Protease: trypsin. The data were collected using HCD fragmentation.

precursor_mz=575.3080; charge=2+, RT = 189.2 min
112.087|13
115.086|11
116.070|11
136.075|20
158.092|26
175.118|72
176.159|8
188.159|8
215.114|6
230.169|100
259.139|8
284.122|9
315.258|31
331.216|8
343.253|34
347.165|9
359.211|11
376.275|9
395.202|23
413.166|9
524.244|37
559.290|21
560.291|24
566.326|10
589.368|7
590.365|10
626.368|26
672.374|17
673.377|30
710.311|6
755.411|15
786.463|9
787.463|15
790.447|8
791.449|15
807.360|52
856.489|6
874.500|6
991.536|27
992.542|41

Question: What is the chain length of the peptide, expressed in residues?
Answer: Length: 8 residues.

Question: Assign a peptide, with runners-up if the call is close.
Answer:
1. (tmt)-LPADEYGR	secure, 99%

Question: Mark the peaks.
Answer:
230.169 → cleaved tag
175.118 → y1
807.360 → y7
524.244 → y4
343.253 → b1
315.258 → a1
626.368 → b4
158.092 → y1-NH3
395.202 → y3
136.075 → imm. Y
755.411 → b5
112.087 → imm. R-NH3
413.166 → int. PADE
284.122 → int. PAD
215.114 → y2-NH3
710.311 → y6

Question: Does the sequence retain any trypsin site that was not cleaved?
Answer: None.

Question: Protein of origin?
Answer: Uncharacterized protein (CHLRE_02g119000v5, A0A2K3E3I7), residues 437 to 444.